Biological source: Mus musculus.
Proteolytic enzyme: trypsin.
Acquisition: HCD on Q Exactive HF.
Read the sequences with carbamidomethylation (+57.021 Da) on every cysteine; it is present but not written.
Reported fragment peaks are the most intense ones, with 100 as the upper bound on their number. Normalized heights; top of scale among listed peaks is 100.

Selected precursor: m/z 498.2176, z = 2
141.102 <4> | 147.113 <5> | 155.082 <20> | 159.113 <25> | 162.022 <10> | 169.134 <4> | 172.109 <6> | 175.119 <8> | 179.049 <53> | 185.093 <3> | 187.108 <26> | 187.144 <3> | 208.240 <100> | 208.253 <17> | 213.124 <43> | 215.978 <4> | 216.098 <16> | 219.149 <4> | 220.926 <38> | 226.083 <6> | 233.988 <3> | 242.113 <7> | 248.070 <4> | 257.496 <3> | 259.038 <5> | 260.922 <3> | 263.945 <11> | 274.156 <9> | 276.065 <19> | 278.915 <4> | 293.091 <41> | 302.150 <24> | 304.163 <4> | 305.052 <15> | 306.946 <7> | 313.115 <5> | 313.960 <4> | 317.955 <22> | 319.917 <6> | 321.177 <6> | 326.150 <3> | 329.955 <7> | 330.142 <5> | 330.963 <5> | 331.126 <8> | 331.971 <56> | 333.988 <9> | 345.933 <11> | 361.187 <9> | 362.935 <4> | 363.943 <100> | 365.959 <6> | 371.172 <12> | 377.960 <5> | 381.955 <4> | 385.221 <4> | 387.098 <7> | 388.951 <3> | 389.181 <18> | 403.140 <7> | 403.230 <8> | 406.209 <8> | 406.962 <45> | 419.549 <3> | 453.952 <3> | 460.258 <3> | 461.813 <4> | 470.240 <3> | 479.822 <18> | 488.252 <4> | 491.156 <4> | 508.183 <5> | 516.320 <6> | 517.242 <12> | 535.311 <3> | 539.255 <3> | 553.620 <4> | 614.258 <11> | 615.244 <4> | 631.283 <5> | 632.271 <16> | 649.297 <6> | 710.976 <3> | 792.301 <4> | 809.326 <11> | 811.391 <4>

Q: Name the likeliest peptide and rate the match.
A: VSPGFSQNC, probability 0.95

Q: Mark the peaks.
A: y1 = 179.05, y2 = 293.09, y4 = 508.18, y7 = 809.33, b2 = 187.11, b5 = 488.25, y2-NH3 = 276.07, y3-H2O = 403.14, y4-NH3 = 491.16, y7-NH3 = 792.30, b5-H2O = 470.24, a2 = 159.11, a5 = 460.26

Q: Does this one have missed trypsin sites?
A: None present.